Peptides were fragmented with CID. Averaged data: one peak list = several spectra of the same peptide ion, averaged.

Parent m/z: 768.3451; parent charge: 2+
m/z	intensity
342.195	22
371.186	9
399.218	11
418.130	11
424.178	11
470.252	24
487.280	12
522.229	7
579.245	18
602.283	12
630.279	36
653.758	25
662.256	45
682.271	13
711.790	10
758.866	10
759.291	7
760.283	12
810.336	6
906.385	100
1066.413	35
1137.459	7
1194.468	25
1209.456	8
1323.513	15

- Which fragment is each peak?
  342.195 b(3); 399.218 b(4); 418.130 internal-EGAC(+57.02); 470.252 b(5); 522.229 y(4); 579.245 y(5); 602.283 a(6); 630.279 b(6); 662.256 y(12)(2+); 711.790 y(13)(2+); 906.385 y(8); 1066.413 y(9); 1137.459 y(10); 1194.468 y(11); 1323.513 y(12)

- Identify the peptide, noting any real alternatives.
  LVEGAC(+57.02)PTEGC(+57.02)TNK
Match confidence: 99%

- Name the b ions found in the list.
  b3, b4, b5 and b6.

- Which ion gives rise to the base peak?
  The peak at m/z 906.385 belongs to y(8), i.e. the last 8 residues (PTEGCTNK), charge 1+.